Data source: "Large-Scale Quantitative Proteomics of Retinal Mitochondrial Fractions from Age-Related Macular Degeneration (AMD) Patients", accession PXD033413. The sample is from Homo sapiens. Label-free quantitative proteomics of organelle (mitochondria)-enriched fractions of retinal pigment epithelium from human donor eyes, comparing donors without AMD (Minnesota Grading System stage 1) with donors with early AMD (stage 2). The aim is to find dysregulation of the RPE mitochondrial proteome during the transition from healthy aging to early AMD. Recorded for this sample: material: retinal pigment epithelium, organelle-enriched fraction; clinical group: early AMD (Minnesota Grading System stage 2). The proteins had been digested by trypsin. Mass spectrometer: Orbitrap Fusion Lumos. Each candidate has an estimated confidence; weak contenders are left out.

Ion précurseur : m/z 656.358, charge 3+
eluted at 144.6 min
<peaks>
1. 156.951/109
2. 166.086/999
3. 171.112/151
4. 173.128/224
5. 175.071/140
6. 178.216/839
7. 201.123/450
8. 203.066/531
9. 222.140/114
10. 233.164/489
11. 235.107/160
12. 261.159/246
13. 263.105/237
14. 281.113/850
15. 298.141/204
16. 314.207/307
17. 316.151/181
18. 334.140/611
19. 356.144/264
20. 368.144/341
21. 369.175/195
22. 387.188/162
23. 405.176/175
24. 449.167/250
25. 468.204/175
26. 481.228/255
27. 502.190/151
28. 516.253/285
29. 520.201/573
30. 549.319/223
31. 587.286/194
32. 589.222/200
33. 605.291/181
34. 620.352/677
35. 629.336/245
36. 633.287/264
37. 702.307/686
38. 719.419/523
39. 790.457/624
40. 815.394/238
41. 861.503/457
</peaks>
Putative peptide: FIYITPEELAAVANFIR
Confidence in the match: 90%
Molecular formula: C94H143N21O25
Monoisotopic mass: 1966.0564 Da
Share of listed intensity explained: 25%
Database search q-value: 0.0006
Protein match: DDRGK domain-containing protein 1 (DDRGK1, Q96HY6)
Organism: Homo sapiens
Observed mass: 1966.052 Da
Order not fixed by the main ion series: F1-I2, Y3-L9, N14-R17
What each peak is:
549.319: y4
620.352: y5
719.419: y6
790.457: y7
861.503: y8
261.159: b2
233.164: a2
356.144: int PEE